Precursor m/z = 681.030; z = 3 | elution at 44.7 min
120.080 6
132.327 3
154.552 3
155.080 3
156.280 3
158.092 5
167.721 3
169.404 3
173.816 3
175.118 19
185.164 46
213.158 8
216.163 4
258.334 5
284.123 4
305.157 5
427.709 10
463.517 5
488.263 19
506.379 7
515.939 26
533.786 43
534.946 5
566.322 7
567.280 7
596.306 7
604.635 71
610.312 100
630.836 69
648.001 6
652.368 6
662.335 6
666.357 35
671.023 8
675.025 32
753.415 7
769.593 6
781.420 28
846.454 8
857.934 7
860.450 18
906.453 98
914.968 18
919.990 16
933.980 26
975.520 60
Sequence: VLPGEREERPPTLSASFR (prob. 99%)
Elemental formula: C89H145N27O28; Monoisotopic mass: 2040.0752 Da; Intensity explained: 73%; From protein: A-kinase-interacting protein 1 (AKIP1, Q9NQ31); Position in protein: 70-87; Taxon: Homo sapiens; Order not shown by the fragments: P3-R6, T12-L13, S14-S16
Fragment matches:
120.080 6 Imm-F
132.327 3 n/a
154.552 3 n/a
155.080 3 internal-PG
156.280 3 n/a
158.092 5 y1-NH3
167.721 3 n/a
169.404 3 n/a
173.816 3 n/a
175.118 19 y1
185.164 46 a2
213.158 8 b2
216.163 4 n/a
258.334 5 n/a
284.123 4 internal-PGE
305.157 5 y2-NH3
427.709 10 n/a
463.517 5 n/a
488.263 19 y9^2
506.379 7 n/a
515.939 26 n/a
533.786 43 b9^2
534.946 5 n/a
566.322 7 y10^2
567.280 7 y5
596.306 7 n/a
604.635 71 n/a
610.312 100 y16^3
630.836 69 b11^2
648.001 6 y17^3
652.368 6 b6
662.335 6 n/a
666.357 35 n/a
671.023 8 n/a
675.025 32 precursor-H2O^3
753.415 7 a7
769.593 6 n/a
781.420 28 b7
846.454 8 n/a
857.934 7 y15-NH3^2
860.450 18 b16^2
906.453 98 y16-NH3^2
914.968 18 y16^2
919.990 16 n/a
933.980 26 b17^2
975.520 60 y9

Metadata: Biological source: Homo sapiens. The peptides come from proteins digested with trypsin. How were the ions fragmented? By HCD.